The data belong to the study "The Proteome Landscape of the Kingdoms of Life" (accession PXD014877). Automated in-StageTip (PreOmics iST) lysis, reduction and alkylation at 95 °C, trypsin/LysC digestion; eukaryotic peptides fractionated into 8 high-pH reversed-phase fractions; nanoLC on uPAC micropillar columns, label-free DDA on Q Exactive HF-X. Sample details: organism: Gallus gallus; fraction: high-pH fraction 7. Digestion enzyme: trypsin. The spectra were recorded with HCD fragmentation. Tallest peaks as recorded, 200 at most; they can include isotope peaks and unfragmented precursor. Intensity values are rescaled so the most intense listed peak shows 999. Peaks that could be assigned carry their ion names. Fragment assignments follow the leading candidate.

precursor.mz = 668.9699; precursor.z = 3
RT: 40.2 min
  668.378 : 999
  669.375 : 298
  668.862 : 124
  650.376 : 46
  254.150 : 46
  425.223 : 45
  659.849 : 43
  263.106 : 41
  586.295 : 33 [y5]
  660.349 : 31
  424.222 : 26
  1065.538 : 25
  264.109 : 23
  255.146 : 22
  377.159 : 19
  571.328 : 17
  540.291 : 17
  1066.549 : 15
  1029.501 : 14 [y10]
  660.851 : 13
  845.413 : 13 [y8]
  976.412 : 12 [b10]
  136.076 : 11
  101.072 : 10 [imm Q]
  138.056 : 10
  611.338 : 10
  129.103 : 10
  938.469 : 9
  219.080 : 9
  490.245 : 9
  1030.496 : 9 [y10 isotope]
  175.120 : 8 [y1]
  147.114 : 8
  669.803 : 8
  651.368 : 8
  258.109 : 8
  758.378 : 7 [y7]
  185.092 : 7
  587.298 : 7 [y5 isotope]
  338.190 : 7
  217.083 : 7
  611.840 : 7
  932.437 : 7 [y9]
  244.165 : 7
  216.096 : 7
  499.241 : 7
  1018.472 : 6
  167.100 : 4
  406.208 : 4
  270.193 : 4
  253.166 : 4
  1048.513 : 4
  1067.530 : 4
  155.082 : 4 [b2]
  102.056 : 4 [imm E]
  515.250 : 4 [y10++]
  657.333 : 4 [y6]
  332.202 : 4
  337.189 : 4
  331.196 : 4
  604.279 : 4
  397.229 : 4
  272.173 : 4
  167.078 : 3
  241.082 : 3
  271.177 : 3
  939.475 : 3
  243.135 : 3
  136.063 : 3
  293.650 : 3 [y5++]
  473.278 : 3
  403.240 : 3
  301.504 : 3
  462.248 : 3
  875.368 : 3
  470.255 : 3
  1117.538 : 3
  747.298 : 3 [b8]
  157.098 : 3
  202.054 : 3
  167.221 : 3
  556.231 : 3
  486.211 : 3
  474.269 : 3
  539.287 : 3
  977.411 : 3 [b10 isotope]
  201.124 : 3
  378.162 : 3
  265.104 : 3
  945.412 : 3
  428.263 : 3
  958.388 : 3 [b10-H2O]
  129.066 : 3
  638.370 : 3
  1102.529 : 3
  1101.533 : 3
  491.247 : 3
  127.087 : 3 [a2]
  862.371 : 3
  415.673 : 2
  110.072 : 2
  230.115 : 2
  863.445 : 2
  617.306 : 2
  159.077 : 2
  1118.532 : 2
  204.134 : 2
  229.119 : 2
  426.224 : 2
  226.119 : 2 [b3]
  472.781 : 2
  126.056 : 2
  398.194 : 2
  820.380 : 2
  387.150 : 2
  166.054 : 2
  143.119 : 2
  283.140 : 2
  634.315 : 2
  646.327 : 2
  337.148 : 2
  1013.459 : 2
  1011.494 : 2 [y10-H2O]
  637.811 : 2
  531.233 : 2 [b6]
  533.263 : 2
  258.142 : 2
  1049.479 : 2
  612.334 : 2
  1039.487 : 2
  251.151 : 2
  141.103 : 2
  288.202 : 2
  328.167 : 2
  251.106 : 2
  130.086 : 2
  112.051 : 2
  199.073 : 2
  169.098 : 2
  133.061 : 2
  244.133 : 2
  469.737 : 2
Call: GPASAM[Oxidation]SETQPSSTAPGQER - confident
Mods: oxidation on M6; Molecular formula: C79H129N25O34S; Precursor mass error: +1.2 ppm; Intensity explained: 6%; From protein: Ubiquitin-conjugating enzyme E2 J1 (ncube1, Q9I9B8); Organism: Gallus gallus; Order not shown by the fragments: G1-P2, S4-M6, S7-E8, T9-Q10, P16-E19